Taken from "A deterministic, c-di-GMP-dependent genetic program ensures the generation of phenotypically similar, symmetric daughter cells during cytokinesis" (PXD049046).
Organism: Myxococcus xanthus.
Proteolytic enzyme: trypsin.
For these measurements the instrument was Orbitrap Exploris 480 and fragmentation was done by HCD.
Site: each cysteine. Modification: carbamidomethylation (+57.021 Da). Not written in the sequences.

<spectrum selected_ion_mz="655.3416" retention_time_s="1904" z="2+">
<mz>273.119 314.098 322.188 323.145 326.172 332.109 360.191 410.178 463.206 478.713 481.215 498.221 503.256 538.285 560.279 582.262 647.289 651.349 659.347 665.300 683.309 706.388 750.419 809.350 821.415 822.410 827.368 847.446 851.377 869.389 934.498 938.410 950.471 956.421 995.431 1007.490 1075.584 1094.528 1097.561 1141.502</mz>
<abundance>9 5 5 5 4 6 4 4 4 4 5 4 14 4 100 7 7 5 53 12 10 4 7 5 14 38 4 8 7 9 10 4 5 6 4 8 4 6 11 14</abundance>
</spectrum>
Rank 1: unidentified